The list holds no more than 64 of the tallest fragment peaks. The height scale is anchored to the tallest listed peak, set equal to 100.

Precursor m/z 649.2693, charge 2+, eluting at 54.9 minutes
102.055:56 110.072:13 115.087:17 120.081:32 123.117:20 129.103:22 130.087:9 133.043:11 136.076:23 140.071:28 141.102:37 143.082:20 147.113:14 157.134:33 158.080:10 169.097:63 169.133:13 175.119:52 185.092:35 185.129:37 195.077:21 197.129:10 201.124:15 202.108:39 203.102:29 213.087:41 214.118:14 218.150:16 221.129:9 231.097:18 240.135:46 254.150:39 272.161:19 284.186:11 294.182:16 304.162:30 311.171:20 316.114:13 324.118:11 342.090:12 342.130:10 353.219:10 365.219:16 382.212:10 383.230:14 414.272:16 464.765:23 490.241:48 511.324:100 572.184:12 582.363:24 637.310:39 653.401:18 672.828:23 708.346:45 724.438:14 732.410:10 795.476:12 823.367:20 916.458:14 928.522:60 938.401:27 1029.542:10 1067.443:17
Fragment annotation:
175.119,y1
304.162,y2
490.241,y3
637.310,y4
708.346,y5
823.367,y6
938.401,y7
1067.443,y8
231.097,b2
213.087,b2-H2O
342.130,b3-H2O
572.184,b5-H2O
102.055,a1
203.102,a2
120.081,immonium F
Best match: ETEDDAFWER
How sure: 99%
Modifications: none
Calculated monoisotopic mass: 1296.5259 Da
Intensity explained: 30%
Protein: CS domain-containing protein (Esi_0301_0005, D8LKN6)
Likely also present: IAIM[+15.9949]RGEEIEEGAAAAPAAAAAPPVAK (4+), giving y1 147.113, b2 185.129, y2 218.150, y4 414.272, y5 511.324, y6 582.363, y7 653.401, y8 724.438, y9 795.476, b8 916.458, b9 1029.542

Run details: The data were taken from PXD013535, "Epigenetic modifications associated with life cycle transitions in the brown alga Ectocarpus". Organism: Ectocarpus siliculosus. The sample: strain: Ec32; material: histones from isolated nuclei; extract: acid-extracted histones, SDS-PAGE gel band, protease digest. Digestion of the proteins employed trypsin. Spectra were acquired by HCD fragmentation; the instrument was Q Exactive HF-X.